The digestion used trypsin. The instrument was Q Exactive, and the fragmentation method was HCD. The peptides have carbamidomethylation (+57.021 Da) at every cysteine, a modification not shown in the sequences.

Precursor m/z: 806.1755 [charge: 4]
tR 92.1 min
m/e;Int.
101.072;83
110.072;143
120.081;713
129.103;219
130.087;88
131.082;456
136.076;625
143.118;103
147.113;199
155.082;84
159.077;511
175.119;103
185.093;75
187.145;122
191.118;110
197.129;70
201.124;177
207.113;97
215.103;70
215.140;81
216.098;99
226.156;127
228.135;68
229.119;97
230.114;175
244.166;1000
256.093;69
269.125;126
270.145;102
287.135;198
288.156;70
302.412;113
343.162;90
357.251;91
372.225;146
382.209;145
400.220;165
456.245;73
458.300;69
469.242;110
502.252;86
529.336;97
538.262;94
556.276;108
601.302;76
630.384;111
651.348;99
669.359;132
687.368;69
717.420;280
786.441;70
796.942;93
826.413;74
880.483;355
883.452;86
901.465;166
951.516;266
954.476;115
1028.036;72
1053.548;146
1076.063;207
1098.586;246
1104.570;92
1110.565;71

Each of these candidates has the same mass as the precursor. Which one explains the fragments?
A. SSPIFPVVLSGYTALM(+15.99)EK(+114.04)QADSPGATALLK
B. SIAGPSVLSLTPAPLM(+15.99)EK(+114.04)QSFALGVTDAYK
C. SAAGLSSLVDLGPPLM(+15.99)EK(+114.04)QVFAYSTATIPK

C

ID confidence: 0.99
Assigned peaks: y1 (147.113); y2 (244.166); y3 (357.251); y4 (458.300); y5 (529.336); y6 (630.384); y7 (717.420); y8 (880.483); y9 (951.516); y10 (1098.586); y18²⁺ (1076.063); y19²⁺ (1104.570); b2 (159.077); b3 (230.114); b4 (287.135); b5 (400.220); b8 (687.368); b9 (786.441); b10 (901.465); y1-H2O (129.103); y1-NH3 (130.087); y2-H2O (226.156); b4-H2O (269.125); b5-H2O (382.209); b6-H2O (469.242); b7-H2O (556.276); b8-H2O (669.359); b10-H2O (883.452); a2 (131.082); a5 (372.225); int. GP (155.082); int. TI-CO (187.145); int. TI-H2O (197.129); int. LS (201.124); int. VD (215.103); int. TI (215.140); int. QV (228.135); int. DL (229.119); int. LSS-H2O (270.145); int. LSS (288.156); int. PPLM(+15.99)EK(+114.04) (826.413); imm. Q (101.072); imm. F (120.081); imm. Y (136.076)